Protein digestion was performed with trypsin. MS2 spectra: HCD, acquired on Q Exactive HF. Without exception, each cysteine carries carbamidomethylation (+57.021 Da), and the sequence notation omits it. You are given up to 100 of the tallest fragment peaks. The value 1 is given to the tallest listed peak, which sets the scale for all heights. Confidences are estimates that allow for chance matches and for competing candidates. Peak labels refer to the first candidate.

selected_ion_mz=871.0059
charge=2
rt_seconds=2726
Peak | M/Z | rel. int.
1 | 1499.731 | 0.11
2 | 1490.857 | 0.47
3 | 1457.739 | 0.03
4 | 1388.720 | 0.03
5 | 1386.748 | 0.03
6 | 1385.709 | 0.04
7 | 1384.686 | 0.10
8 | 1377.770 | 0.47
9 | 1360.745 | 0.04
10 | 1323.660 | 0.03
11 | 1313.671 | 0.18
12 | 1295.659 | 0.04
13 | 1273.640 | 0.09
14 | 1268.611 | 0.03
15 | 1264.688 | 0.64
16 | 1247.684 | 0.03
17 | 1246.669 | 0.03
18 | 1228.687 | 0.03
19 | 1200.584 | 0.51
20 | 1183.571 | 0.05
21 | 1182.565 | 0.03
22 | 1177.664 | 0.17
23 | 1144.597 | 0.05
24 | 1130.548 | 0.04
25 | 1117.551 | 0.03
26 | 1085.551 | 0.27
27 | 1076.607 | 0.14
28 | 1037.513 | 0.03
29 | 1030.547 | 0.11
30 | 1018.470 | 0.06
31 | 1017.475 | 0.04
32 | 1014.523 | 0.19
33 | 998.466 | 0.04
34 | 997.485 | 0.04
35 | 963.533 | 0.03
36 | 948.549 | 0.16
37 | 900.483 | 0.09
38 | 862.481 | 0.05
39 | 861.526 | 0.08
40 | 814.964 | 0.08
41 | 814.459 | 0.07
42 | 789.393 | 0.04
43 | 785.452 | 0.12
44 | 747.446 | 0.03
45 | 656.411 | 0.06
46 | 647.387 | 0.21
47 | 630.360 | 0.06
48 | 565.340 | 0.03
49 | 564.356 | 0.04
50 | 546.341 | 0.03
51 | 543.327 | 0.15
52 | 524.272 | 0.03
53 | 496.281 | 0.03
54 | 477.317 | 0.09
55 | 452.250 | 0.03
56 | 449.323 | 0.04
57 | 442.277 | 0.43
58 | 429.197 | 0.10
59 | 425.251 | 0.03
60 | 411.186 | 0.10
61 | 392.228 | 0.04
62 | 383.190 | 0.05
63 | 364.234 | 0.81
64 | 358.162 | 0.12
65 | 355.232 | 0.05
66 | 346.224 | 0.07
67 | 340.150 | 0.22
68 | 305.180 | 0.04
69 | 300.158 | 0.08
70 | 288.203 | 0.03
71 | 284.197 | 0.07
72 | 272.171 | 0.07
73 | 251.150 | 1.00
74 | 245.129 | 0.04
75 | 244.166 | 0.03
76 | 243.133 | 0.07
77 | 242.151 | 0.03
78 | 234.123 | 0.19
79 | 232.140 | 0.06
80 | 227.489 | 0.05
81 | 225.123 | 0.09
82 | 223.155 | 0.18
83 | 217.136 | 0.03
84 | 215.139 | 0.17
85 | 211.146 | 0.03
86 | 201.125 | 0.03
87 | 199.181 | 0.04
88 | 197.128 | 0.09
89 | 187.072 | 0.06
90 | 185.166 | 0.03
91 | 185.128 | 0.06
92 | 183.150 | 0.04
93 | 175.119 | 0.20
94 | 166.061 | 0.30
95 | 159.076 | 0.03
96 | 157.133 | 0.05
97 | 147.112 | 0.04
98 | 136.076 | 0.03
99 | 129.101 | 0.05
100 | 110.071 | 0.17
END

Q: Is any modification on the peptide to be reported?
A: None.

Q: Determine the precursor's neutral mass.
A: M = (m/z − 1.00728) × 2 = 1739.997 Da.

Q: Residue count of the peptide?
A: Number of residues: 15.

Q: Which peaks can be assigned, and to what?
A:
175.119 y1
288.203 y2
647.387 y5
861.526 y7
948.549 y8
1076.607 y9
1177.664 y10
1264.688 y11
1377.770 y12
1490.857 y13
814.459 y14++
251.150 b2
364.234 b3
477.317 b4
564.356 b5
630.360 y5-NH3
1246.669 y11-H2O
1360.745 y12-NH3
346.224 b3-H2O
546.341 b5-H2O
963.533 b9-H2O
223.155 a2
449.323 a4
862.481 precursor-NH3++
183.150 int. IP-CO
197.128 int. TI-H2O
201.125 int. IS
211.146 int. IP
215.139 int. TI
110.071 imm(H)
136.076 imm(Y)
814.964 y14++ 13C

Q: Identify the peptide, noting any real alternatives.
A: IHLISTQSTIPYVLR
Estimated confidence: high, 99%

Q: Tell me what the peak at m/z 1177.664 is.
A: The peak at m/z 1177.664 comes from y10, that is, the last 10 residues (TQSTIPYVLR), charge 1+.

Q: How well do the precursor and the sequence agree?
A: Calculated m/z: 871.0040; error: +2.2 ppm.

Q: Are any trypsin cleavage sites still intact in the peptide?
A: The peptide contains none.

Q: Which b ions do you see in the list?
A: b2, b3, b4 and b5.